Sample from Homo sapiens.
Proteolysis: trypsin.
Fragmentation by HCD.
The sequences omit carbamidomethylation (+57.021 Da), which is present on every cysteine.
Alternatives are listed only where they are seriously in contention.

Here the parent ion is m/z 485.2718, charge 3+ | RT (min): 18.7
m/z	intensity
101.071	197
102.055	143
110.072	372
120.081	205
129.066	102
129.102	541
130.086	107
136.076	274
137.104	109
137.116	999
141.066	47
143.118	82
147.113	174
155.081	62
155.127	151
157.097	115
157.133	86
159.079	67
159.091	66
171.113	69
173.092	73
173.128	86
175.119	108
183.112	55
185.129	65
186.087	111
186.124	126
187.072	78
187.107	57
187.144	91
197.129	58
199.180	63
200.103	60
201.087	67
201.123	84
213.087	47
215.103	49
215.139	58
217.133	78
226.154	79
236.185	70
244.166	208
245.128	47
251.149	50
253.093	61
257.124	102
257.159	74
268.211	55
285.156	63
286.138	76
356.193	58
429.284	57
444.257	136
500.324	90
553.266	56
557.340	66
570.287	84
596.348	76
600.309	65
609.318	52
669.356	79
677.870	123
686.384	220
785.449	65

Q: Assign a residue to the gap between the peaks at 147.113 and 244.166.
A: Taking the difference yields 97.053, in agreement with proline (P), residue mass 97.053.

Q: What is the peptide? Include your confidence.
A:
#1 VGQAVDVVGQ[Deamidated]AGKPK (99%)

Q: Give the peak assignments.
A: 101.071 immonium Q, 129.102 a2+, 130.086 y1-NH3+, 147.113 y1+, 157.097 b2+, 226.154 y2-H2O+, 244.166 y2+, 257.124 int. GQA, 257.159 a3+, 285.156 b3+, 286.138 int. AVD, 356.193 b4+, 429.284 y4+, 500.324 y5+, 553.266 b6-NH3+, 570.287 b6+, 669.356 b7+, 677.870 y14++, 686.384 y7+, 785.449 y8+

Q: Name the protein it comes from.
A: 26S proteasome non-ATPase regulatory subunit 2 (PSMD2, Q13200), residues 846 to 860.

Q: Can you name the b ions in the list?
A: b2, b3, b4, b6 and b7.